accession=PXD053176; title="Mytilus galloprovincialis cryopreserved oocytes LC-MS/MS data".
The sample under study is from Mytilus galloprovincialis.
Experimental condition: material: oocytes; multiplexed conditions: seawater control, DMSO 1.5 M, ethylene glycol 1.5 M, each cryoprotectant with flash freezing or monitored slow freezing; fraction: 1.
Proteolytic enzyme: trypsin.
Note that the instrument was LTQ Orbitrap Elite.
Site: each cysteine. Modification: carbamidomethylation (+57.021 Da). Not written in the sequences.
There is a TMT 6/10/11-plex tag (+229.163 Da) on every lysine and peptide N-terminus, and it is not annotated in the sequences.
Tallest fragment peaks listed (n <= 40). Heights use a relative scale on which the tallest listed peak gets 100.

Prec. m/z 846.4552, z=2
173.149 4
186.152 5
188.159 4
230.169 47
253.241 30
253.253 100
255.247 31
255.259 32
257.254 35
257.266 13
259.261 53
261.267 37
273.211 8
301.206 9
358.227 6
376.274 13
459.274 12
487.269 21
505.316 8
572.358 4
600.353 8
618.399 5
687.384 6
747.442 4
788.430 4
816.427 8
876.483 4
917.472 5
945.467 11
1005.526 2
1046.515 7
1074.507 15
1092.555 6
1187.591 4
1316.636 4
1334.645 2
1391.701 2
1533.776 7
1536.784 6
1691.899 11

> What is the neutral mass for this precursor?
1690.896 Da [(m/z − 1.00728) × 2].

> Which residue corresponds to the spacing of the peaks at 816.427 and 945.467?
Observed difference: 129.040. Matching residue: glutamate (E). Residue mass: 129.043.

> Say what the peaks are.
y1 (376.274) | y2 (505.316) | y3 (618.399) | y4 (747.442) | y5 (876.483) | y6 (1005.526) | y7 (1092.555) | y10 (1391.701) | b1 (301.206) | b2 (358.227) | b3 (487.269) | b4 (600.353) | b5 (687.384) | b6 (816.427) | b7 (945.467) | b8 (1074.507) | b9 (1187.591) | b10 (1316.636) | a1 (273.211) | a3 (459.274) | a4 (572.358) | a6 (788.430) | a7 (917.472) | a8 (1046.515) | precursor (1691.899) | whole tag (230.169)

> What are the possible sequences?
- AGELSEEEIEK - 0.99

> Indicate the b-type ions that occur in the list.
b1, b2, b3, b4, b5, b6, b7, b8, b9 and b10.

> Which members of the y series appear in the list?
y1, y2, y3, y4, y5, y6, y7 and y10.

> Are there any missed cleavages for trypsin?
Missed sites: 0.

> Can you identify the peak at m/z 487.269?
Ion b3 is the peak at m/z 487.269: the first 3 residues (AGE), charge 1+.